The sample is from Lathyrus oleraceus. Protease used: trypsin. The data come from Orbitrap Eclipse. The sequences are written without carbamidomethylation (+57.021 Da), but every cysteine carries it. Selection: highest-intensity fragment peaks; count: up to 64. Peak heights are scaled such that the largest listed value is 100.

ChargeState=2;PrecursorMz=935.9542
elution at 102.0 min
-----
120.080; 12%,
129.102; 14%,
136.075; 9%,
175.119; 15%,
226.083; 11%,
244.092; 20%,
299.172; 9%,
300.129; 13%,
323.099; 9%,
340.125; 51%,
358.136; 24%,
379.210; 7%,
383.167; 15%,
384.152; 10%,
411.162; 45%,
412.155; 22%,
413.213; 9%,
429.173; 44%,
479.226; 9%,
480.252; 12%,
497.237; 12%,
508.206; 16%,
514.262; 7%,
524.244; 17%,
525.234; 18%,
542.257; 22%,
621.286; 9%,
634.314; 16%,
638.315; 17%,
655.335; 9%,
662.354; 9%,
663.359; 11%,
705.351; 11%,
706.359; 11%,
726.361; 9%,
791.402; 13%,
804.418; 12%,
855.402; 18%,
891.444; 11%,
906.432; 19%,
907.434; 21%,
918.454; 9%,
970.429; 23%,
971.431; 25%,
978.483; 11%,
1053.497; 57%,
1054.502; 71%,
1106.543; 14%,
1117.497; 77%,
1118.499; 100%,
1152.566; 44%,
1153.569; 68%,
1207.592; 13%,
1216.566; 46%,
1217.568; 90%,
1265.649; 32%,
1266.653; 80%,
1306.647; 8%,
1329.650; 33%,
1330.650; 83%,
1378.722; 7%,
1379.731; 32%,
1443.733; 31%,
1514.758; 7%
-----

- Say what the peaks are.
  y9 isotope: 1118.499
y9: 1117.497
y9-CH4SO isotope: 1054.502
y9-CH4SO: 1053.497
b3-H2O: 340.125
y10: 1216.566
b4-H2O: 411.162
y10-CH4SO: 1152.566
b4: 429.173
y11: 1329.650
y11-CH4SO: 1265.649
y8 isotope: 971.431
b3: 358.136
y8: 970.429
b5: 542.257
y8-CH4SO isotope: 907.434
b2: 244.092
y8-CH4SO: 906.432
y7: 855.402
b5-NH3: 525.234
b6-NH3: 638.315
b5-H2O: 524.244
y1: 175.119
internal NNA: 300.129
y7-CH4SO: 791.402
imm(F): 120.080
y4: 480.252
b2-H2O: 226.083
internal NAL: 299.172
b6: 655.335
y6: 726.361
internal NNAL: 413.213
y3: 379.210
a5: 514.262

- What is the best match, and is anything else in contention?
  ENNALLVFDEVM[Oxidation]TGFR
Posterior probability: 0.99
Other possibilities: none

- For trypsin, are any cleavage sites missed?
  Missed sites: 0.

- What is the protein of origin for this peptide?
  glutamate-1-semialdehyde 2,1-aminomutase (KIW84_050033, A0A9D4WIQ7, Pisum sativum), residues 279 to 294.